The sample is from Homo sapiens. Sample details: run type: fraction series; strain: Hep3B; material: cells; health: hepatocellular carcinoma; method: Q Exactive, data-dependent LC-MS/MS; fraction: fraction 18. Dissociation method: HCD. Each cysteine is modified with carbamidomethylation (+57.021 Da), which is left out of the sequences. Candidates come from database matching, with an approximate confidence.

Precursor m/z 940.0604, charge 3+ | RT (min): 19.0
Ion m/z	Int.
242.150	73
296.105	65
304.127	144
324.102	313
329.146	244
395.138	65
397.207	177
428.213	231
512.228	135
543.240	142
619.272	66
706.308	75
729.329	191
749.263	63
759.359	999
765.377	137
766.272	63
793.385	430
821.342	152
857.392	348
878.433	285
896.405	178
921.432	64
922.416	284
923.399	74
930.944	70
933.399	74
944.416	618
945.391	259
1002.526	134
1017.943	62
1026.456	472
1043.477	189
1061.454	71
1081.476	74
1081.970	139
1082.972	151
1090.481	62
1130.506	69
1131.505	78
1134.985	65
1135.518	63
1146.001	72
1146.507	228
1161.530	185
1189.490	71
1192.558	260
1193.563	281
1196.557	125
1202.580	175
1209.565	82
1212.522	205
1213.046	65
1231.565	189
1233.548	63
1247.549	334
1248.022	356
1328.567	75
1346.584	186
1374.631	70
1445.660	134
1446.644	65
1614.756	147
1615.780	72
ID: YCADQQPENHEVDTSVSGAGCTTYK via the M+1 peak
Match confidence: 85%
Other candidates: something else 15%
Modified residues: only the fixed ones | Protein: RAB7A-interacting MON1-CCZ1 complex subunit 1 (RIMOC1, A6NDU8) | Protein positions: 224-248 | Measured neutral mass: 2817.159 Da (M+1 peak)
Ions assigned:
ion	m/z
y6	729.329
y8	857.392
y9	944.416
y10	1043.477
y11	1130.506
y12	1231.565
y13	1346.584
y14	1445.660
y19 2+	1026.456
y20 2+	1090.481
y23 2+	1247.549
b2	324.102
b3	395.138
b6	766.272
y13-H2O	1328.567
y19-NH3 2+	1017.943
y20-H2O 2+	1081.476
y20-NH3 2+	1081.970
y21-NH3 2+	1146.001
b6-NH3	749.263
a2	296.105
y11 iso1	1131.505
y21-NH3 2+ iso1	1146.507